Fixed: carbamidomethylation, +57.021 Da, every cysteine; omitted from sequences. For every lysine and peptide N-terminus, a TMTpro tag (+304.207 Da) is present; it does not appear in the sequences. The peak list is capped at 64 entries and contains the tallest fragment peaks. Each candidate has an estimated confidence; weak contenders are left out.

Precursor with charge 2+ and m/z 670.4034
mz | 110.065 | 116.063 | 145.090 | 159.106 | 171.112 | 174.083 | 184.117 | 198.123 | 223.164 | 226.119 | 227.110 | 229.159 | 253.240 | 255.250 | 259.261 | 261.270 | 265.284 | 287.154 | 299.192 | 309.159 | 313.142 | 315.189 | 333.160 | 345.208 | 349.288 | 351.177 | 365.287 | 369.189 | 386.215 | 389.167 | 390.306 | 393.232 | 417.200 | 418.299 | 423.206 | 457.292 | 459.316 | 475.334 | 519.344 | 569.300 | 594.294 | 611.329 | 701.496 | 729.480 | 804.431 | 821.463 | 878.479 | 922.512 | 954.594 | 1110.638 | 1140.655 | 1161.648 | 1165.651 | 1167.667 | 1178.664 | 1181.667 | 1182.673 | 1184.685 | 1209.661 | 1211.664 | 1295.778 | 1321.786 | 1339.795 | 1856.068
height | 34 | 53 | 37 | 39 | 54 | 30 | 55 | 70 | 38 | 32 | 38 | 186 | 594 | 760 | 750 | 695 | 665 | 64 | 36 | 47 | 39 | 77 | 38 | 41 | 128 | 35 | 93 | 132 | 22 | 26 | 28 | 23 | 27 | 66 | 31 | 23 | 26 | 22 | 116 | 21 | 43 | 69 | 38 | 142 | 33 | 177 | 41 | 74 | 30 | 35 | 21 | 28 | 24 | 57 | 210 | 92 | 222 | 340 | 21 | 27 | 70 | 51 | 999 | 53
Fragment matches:
386.215 y3
611.329 y5
821.463 y7
922.512 y8
418.299 b1
519.344 b2
729.480 b4
954.594 b6
369.189 y3-17
594.294 y5-17
804.431 y7-17
390.306 a1
1339.795 parent
First choice: LTPLPQPNR
How sure: tentative
Observed mass: 1338.792 Da

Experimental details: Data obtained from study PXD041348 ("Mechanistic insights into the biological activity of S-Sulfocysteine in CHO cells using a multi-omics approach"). The biological material was derived from Cricetulus griseus. Experimental condition: run type: fraction series; strain: CHO-K1 GS; material: cells; extract: tryptic peptides, high pH reversed-phase fraction; fraction: fraction 4. Digested with trypsin. Instrument | timsTOF Pro.